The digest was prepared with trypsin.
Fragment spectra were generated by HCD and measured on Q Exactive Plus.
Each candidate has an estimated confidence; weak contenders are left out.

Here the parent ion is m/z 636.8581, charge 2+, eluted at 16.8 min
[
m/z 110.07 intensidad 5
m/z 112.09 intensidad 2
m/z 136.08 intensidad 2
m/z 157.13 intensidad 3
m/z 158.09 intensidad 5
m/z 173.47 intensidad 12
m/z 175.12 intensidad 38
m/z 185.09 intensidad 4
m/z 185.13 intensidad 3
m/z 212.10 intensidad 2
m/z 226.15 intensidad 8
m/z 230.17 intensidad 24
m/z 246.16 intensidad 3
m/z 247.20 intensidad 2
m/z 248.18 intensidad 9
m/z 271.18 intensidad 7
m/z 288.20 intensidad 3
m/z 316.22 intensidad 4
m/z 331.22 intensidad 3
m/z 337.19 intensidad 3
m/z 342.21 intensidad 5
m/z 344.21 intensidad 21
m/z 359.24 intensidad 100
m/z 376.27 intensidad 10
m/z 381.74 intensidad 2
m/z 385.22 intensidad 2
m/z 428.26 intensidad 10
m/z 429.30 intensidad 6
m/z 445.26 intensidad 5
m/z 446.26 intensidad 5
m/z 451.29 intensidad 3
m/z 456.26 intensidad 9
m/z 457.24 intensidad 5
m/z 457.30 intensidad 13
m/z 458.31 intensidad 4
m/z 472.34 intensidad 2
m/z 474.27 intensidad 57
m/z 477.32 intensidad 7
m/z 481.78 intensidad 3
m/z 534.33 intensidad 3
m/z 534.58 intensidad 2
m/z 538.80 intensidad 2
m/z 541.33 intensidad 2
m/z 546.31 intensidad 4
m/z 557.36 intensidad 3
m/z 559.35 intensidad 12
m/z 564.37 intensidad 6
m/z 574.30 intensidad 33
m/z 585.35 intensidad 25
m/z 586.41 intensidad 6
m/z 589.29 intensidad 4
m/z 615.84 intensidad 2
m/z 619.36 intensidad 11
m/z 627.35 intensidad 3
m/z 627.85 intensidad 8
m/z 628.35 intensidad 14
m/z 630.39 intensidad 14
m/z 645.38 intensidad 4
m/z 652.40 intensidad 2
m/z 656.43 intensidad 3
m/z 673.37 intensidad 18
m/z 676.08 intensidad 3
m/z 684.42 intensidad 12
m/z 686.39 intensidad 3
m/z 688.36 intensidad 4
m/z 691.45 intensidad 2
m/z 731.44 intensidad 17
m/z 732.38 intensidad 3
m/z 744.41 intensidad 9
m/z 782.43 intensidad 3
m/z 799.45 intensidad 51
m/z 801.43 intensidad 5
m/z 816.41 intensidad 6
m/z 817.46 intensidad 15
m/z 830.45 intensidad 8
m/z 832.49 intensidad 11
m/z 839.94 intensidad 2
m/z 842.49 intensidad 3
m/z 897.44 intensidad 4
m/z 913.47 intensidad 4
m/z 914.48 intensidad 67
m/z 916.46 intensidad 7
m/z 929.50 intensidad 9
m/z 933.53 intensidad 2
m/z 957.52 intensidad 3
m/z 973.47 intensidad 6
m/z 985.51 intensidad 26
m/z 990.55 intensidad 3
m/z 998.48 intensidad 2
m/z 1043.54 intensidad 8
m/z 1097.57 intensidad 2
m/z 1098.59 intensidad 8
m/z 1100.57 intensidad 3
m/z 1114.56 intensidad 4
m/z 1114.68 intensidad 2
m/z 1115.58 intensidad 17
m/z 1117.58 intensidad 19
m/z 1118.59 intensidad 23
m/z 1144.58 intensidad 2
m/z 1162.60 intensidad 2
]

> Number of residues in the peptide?
9 amino acid residues.

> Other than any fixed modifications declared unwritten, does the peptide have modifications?
Yes. Modification(s): a TMT 6/10/11-plex tag on the N-terminus and deamidation on N6.

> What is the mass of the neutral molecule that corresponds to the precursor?
The m/z less the proton mass (1.00728), all multiplied by 2, is 1271.702 Da.

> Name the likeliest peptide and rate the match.
[+229.1629]-NLQVDN[+0.9840]AIR
Probability: 99%

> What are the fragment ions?
112.09	immonium R-NH3
157.13	int(AI-CO)
158.09	y1-NH3+
175.12	y1+
185.13	int(AI)
230.17	tag ion
271.18	y2-NH3+
288.20	y2+
316.22	a1+
342.21	y3-NH3+
344.21	b1+
359.24	y3+
429.30	a2+
456.26	y4-H2O+
457.24	y4-NH3+
457.30	b2+
474.27	y4+
557.36	a3+
585.35	b3+
589.29	y5+
627.85	precursor-H2O++
628.35	precursor-NH3++
656.43	a4+
684.42	b4+
688.36	y6+
782.43	b5-NH3+
799.45	b5+
897.44	b6-NH3+
914.48	b6+
929.50	y8+
957.52	a7+
985.51	b7+
1098.59	b8+